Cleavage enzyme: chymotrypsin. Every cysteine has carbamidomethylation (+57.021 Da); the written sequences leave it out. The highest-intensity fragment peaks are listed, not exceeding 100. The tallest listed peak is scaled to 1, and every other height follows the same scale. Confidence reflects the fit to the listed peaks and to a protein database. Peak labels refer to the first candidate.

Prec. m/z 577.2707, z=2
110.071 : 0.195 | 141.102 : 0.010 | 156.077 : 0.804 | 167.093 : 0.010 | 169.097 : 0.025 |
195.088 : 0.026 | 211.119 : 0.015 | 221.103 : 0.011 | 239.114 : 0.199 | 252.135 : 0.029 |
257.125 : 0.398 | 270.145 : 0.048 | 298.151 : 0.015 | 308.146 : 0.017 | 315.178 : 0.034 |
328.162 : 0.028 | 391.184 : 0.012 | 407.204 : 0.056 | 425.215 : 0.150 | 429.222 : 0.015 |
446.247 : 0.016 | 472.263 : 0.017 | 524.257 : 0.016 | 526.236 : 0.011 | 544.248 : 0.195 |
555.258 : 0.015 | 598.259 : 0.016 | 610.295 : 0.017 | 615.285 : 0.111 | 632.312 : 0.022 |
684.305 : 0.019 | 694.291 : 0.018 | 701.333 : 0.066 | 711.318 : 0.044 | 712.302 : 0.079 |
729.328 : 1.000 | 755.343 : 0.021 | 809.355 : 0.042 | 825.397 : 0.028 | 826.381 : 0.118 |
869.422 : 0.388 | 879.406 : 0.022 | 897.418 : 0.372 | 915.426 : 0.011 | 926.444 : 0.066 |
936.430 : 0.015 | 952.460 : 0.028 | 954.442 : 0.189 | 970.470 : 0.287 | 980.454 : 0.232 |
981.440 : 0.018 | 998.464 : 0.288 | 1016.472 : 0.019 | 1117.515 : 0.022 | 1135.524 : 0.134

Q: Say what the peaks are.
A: y1 +H 156.077; y2 +T 257.125; y3 +A 328.162; y4 +P 425.215; y6 +AN 610.295; b3 +TGR 315.178; b4 +N 429.222; b5 +D 544.248; b6 +A 615.285; b6++ 308.146; b7 +N 729.328; b8 +P 826.381; b9 +A 897.418; b10 +T 998.464; y2-H2O 239.114; y4-H2O 407.204; b3-NH3 298.151; b5-H2O 526.236; b6-NH3 598.259; b7-H2O 711.318; b7-NH3 712.302; b8-NH3 809.355; b9-H2O 879.406; b10-H2O 980.454; b10-NH3 981.440; a7 701.333; a9 869.422; a10 970.470; int(PA-CO) 141.102; int(PA) 169.097; int(PAT-H2O) 252.135; int(PAT) 270.145; imm H 110.071

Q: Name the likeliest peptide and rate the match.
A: TGRNDANPATH
Confidence: very high